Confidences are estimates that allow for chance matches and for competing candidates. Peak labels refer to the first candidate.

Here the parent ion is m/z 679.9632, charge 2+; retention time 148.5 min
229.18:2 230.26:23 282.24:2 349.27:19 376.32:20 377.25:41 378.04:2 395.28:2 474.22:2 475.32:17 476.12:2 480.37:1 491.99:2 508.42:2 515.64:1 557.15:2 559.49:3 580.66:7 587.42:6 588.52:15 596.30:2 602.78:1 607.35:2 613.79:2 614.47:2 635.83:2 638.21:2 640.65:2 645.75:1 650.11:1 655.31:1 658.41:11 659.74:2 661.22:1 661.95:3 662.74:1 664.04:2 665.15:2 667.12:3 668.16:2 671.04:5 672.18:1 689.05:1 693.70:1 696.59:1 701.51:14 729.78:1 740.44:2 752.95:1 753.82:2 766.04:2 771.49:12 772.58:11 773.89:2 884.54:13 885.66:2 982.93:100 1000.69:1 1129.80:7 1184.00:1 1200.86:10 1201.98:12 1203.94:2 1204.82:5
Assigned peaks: y(1) +K[+229.1629] (376.32), y(2) +V (475.32), y(3) +L (588.52), y(4) +L (701.51), y(5) +A (772.58), y(7) +PL (982.93), b(1) +[+229.1629]-F (377.25), b(2) +P (474.22), b(3) +L (587.42), b(4) +A (658.41), b(5) +L (771.49), b(6) +L (884.54), a(1) (349.27), a(3) (559.49), p-H2O²⁺ (671.04), y(2) iso1 (476.12)
Possible identities:
1) [+229.1629]-FPLALLVK[+229.1629]	very strong, 99%
Molecular formula: C62[13C]8H117N11[15N]2O13; Monoisotopic mass: 1357.9103 Da; Precursor mass error: +1.1 ppm; Matched intensity: 68%; Bond coverage: 7 of 7; From protein: Cation channel family protein (PAPYR_841, A0ABQ8UZM6); Protein positions: 886-893; Protein's organism: Paratrimastix pyriformis

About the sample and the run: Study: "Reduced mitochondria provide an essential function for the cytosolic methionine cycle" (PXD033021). The sample material stems from Paratrimastix pyriformis. Sample conditions: material: cells; tmt channels: differential centrifugation subcellular fractions (LOPIT). Protein digestion was performed with trypsin. The fragmentation method was CID, and the measurements were made on Orbitrap Fusion. Fragments were measured at unit resolution, so match them within 0.5 m/z.